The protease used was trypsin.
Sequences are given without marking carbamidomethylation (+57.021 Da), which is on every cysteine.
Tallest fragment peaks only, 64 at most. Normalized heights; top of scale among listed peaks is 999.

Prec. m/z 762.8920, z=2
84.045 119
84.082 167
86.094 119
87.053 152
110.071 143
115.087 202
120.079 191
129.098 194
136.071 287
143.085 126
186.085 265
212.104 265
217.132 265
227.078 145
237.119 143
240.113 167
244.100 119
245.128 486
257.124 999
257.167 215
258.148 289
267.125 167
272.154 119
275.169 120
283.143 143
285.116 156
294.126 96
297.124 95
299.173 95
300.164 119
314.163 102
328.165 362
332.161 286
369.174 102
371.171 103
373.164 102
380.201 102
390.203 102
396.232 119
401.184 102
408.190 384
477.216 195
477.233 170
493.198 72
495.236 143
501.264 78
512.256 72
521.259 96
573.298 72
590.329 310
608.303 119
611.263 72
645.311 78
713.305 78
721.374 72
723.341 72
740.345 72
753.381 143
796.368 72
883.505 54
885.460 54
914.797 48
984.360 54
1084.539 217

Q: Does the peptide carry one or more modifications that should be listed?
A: No, none to report.

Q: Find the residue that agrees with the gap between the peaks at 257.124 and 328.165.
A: The gap amounts to 71.041; the matching residue is alanine (A) at residue mass 71.037.

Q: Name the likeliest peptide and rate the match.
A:
* AANAISPFYLSDQK, 0.99

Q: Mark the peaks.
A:
  84.045 immonium Q-17
  84.082 immonium K-17
  86.094 immonium L/I
  115.087 a2
  120.079 immonium F
  257.124 b3
  258.148 y2-17
  275.169 y2
  299.173 int(NAI)
  328.165 b4
  332.161 int(SPF)
  390.203 y3
  408.190 int(PFY)
  477.233 y4
  573.298 y5-17
  608.303 b7-17
  723.341 int(PFYLSD)
  753.381 y6
  1084.539 y9

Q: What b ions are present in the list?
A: b3 and b4.

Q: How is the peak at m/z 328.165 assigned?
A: m/z 328.165 corresponds to b4, i.e. the first 4 residues (AANA), charge 1+.

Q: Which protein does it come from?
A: Outer membrane protein (B0X56_02670, A0ABD6QXU3, Helicobacter pylori), residues 192 to 205 (other genes whose proteins hold it: 37).